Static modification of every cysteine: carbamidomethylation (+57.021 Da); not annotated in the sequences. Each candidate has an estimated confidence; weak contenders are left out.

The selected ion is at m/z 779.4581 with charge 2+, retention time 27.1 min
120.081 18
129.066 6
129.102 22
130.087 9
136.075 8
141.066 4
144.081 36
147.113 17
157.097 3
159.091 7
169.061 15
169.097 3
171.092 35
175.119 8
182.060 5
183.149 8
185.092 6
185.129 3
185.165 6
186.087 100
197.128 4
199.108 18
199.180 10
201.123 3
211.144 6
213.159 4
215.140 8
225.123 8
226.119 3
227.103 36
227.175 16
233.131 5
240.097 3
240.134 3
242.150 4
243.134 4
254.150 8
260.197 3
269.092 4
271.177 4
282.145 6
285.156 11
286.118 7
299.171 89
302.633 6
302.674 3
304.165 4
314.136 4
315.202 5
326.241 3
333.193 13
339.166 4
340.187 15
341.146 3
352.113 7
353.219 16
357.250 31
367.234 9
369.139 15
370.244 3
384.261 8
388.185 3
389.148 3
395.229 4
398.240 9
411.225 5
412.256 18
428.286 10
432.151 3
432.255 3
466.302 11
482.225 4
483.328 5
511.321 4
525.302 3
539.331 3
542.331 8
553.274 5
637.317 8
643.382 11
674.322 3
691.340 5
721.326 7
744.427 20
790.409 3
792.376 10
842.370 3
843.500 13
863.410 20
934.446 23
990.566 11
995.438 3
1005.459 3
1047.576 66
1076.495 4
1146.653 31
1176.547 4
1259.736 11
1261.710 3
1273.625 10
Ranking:
* GQLLVGFVTTNAPLK, confident
Chemical formula: C72H120N18O20
Monoisotopic mass: 1556.8926 Da
Precursor error: +5.8 ppm
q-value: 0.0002
Species: Brachypodium distachyon
Annotation:
| m/z | ion |
|---|---|
| 120.081 | imm(F) |
| 129.102 | y1-H2O |
| 130.087 | y1-NH3 |
| 147.113 | y1 |
| 157.097 | internal VG |
| 169.061 | b2-NH3 |
| 169.097 | internal AP |
| 183.149 | internal PL-CO |
| 185.165 | internal LV-CO |
| 186.087 | b2 |
| 199.180 | internal LL-CO |
| 201.123 | internal VT |
| 211.144 | internal PL |
| 213.159 | internal LV |
| 227.175 | internal LL |
| 242.150 | internal QL |
| 260.197 | y2 |
| 271.177 | a3 |
| 282.145 | b3-NH3 |
| 299.171 | b3 |
| 304.165 | internal VGF |
| 357.250 | y3 |
| 384.261 | a4 |
| 388.185 | internal TTNA |
| 395.229 | b4-NH3 |
| 412.256 | b4 |
| 428.286 | y4 |
| 483.328 | a5 |
| 511.321 | b5 |
| 525.302 | y5-NH3 |
| 542.331 | y5 |
| 643.382 | y6 |
| 744.427 | y7 |
| 843.500 | y8 |
| 990.566 | y9 |
| 1047.576 | y10 |
| 1146.653 | y11 |
| 1259.736 | y12 |

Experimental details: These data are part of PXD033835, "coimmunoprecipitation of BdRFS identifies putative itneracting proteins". Source species: Brachypodium distachyon. The sample: material: leaf; health: healthy; extract: co-immunoprecipitation eluate, in-gel trypsin digest. Digestion was done with trypsin. Instrument = Q Exactive HF; fragmentation = HCD.